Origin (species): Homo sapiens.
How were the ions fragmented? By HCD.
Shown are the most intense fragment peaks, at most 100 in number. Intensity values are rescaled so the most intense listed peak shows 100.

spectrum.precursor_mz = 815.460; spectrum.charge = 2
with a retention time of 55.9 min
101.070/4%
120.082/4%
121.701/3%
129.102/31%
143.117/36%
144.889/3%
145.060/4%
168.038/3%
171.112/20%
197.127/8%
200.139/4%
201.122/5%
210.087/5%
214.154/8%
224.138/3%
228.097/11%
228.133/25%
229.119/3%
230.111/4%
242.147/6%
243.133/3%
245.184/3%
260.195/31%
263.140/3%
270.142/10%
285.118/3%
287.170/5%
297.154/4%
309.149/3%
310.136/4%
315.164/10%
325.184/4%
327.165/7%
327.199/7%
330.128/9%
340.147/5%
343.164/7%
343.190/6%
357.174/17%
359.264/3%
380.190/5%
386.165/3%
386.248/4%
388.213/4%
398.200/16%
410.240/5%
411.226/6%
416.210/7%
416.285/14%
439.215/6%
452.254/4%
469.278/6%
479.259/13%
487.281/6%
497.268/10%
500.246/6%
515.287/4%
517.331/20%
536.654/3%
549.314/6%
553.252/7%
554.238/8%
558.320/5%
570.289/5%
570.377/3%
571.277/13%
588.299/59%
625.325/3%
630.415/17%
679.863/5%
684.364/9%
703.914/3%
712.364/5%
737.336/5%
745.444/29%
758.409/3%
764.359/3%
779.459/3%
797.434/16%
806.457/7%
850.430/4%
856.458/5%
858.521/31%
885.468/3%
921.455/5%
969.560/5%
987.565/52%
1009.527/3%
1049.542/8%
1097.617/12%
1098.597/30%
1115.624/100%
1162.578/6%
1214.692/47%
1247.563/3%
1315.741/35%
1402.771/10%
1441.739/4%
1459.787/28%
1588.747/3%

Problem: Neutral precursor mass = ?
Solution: A neutral mass of 1628.905 Da follows from (m/z − 1.00728) × 2.

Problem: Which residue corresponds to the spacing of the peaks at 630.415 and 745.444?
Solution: The spacing of 115.029 matches aspartate (D), whose residue mass is 115.027.

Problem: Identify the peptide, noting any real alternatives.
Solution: GLGSTVQEIDLTGVKL - 0.90

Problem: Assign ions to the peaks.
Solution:
mz,ion
101.070,imm Q
143.117,a2
145.060,int. GS
171.112,b2
200.139,a3
201.122,int. TV
228.133,b3
229.119,int. ID
243.133,int. EI
260.195,y2
287.170,a4
297.154,b4-H2O
315.164,b4
357.174,int. VQE
359.264,y3
398.200,b5-H2O
416.210,b5
416.285,y4
497.268,b6-H2O
517.331,y5
549.314,y10-H2O^2+
558.320,y10^2+
625.325,b7-H2O
630.415,y6
745.444,y7
858.521,y8
885.468,b9
969.560,y9-H2O
987.565,y9
1097.617,y10-H2O
1098.597,y10-NH3
1115.624,y10
1214.692,y11
1315.741,y12
1402.771,y13
1459.787,y14

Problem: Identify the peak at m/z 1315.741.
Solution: The peak at m/z 1315.741 is assigned to y12, which represents the last 12 residues (TVQEIDLTGVKL), charge 1+.

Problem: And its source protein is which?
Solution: Isochorismatase domain-containing protein 1 (ISOC1, Q96CN7), residues 163 to 178.

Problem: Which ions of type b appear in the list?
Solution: b2, b3, b4, b5 and b9.